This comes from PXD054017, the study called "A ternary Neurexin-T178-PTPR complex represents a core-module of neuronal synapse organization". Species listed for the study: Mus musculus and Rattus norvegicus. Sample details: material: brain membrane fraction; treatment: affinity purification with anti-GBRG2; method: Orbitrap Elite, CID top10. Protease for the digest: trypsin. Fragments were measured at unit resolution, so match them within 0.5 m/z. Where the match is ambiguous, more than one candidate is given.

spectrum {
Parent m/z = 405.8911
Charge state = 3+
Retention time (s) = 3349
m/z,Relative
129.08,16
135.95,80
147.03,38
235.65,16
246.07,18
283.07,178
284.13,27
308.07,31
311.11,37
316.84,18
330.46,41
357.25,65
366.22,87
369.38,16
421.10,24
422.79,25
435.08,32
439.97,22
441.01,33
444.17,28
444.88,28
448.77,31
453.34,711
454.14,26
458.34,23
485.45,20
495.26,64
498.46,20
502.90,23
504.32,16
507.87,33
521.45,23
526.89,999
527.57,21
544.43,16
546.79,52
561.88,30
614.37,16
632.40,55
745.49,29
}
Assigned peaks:
y_1+: 147.03
y_3+: 357.25
y_4+: 485.45
y_5+: 632.40
y_6+: 745.49
y_7++: 453.34
y_8++: 526.89
b_2+: 311.11
b_5++: 366.22
a_2+: 283.07
immonium Y: 135.95
Leading candidate: YFC[Carbamidomethyl]LFKPLK (prob. 99%)
PTMs: carbamidomethylation on C3
Elemental formula: C61H90N12O12S
Calculated monoisotopic mass: 1214.6522 Da
Intensity explained: 75%
Backbone bonds with an ion: 7 of 8
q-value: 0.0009
Residues the ladder does not order: P7-L8